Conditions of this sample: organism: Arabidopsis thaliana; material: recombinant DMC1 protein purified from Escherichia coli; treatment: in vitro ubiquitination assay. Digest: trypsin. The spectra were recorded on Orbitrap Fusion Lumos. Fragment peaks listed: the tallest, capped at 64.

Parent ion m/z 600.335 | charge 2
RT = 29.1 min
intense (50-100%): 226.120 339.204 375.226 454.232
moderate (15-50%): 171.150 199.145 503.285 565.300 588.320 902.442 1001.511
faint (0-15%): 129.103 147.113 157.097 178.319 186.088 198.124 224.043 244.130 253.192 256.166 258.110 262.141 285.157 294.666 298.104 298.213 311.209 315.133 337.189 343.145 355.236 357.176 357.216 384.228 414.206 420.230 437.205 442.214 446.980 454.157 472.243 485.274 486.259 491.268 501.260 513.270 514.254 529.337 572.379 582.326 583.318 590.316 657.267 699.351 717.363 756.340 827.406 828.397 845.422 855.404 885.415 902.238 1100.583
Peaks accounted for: 147.113 (y1); 420.230 (y3); 491.268 (y4); 588.320 (y5); 294.666 (y5^2); 717.363 (y6); 845.422 (y7); 902.442 (y8); 1001.511 (y9); 501.260 (y9^2); 1100.583 (y10); 199.145 (b2); 298.213 (b3); 355.236 (b4); 129.103 (y1-18); 699.351 (y6-18); 827.406 (y7-18); 828.397 (y7-17); 414.206 (y7-18^2); 885.415 (y8-17); 171.150 (a2); 256.166 (int. VVG); 285.157 (int. VGQ); 315.133 (int. GQE); 343.145 (int. PAC[Propionamide]); 384.228 (int. VVGQ); 442.214 (int. PAC[Propionamide]V)
Possible identities:
#1 VVVGQEPAC[Propionamide]VK | 90%
Chemical formula: C52H90N14O16S; Calculated monoisotopic mass: 1198.6380 Da; Share of listed intensity explained: 41%; Bonds covered: 9 of 10; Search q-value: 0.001; Residues whose order the peaks leave open: C9-V10